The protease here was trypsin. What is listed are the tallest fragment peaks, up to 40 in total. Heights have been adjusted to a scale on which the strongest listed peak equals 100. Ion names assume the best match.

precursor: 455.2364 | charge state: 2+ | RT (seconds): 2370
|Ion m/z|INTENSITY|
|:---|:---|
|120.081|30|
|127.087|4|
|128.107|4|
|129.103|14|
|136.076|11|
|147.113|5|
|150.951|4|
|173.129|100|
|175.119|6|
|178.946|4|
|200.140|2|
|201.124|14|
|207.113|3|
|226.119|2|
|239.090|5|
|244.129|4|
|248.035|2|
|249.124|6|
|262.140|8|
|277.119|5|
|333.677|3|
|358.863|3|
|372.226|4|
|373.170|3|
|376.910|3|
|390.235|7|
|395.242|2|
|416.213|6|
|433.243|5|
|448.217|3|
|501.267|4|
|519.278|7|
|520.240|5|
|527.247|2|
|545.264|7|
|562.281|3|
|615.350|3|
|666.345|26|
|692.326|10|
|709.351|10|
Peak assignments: 147.11 is y1 +K | 262.14 is y2 +D | 390.24 is y3 +K | 519.28 is y4 +E | 666.35 is y5 +F | 333.68 is y5^2 | 244.13 is b2 +(carb)-SL | 520.24 is b4 +FE | 129.10 is y1-H2O | 372.23 is y3-H2O | 501.27 is y4-H2O | 226.12 is b2-H2O | 373.17 is int. EKD | 120.08 is immonium F
Top candidate: (carb)-SLFEKDK
Reliability: 75%
Could also be: something unlisted (25%)